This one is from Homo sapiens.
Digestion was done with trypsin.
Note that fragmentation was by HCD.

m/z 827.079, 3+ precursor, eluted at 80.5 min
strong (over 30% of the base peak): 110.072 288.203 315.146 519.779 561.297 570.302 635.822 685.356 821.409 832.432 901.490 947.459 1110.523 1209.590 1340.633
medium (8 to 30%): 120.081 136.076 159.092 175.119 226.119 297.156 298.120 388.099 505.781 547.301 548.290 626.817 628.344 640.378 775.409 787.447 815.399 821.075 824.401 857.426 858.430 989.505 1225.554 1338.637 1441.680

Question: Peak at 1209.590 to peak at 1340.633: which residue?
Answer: Gap 131.043: methionine (M), residue mass 131.040.

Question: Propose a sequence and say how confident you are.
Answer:
* RSLSPVFNHTMVYDGFGPADLR 99%

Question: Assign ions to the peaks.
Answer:
175.12  y(1)
288.20  y(2)
628.34  y(6)
775.41  y(7)
832.43  y(8)
947.46  y(9)
1110.52  y(10)
1209.59  y(11)
1340.63  y(12)
1441.68  y(13)
640.38  b(6)
787.45  b(7)
901.49  b(8)
519.78  b(9)^2+
570.30  b(10)^2+
635.82  b(11)^2+
685.36  b(12)^2+
824.40  b(14)^2+
815.40  y(8)-NH3
561.30  b(10)-H2O^2+
626.82  b(11)-H2O^2+
821.08  precursor-H2O^3+
821.41  precursor-NH3^3+
226.12  GPA internal
110.07  immonium H
120.08  immonium F
136.08  immonium Y

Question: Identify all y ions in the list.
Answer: y1, y2, y6, y7, y8, y9, y10, y11, y12 and y13.